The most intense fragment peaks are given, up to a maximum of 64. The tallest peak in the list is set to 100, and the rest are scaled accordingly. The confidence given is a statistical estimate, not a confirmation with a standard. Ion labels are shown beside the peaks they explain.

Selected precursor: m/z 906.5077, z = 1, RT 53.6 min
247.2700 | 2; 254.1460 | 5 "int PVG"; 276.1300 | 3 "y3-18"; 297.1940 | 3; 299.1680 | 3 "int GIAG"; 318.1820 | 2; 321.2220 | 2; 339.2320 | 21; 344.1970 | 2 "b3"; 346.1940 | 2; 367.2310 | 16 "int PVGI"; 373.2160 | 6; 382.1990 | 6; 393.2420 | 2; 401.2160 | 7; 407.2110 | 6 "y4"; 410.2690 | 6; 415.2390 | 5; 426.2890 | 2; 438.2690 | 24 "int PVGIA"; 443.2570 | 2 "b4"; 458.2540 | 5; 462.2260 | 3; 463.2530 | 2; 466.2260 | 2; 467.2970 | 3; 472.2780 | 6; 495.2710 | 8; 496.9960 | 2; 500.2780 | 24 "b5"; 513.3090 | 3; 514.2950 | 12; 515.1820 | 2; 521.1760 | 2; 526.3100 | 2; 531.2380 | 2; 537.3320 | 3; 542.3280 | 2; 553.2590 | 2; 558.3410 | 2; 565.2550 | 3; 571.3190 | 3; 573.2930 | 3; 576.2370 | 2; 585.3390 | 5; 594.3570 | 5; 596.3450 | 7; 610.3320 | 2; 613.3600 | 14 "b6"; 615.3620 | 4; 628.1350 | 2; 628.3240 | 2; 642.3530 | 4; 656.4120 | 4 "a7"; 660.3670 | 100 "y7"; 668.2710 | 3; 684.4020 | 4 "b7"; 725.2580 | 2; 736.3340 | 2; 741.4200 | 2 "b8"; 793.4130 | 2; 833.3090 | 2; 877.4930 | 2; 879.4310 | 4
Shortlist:
1. FVPVGIAGF: near certain
Modifications: none
Molecular formula: C46H67N9O10
Calculated mass: 905.5011 Da
Intensity explained: 52%
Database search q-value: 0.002
From protein: HIG1 domain family member 1A, mitochondrial (HIGD1A, Q9Y241)
Location: 29-37
Observed mass: 905.500 Da
Order taken from the database: F1-V2

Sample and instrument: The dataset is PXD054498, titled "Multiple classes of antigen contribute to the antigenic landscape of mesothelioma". Species of origin: Homo sapiens. Recorded for this sample: material: pleural effusion cells; clinical group: epithelioid malignant pleural mesothelioma; extract: HLA class I peptides (W6/32 immunoprecipitation). Keep in mind that nobody digested this sample with a protease before measuring it. The measurements were made on Bruker Daltonics timsTOF series.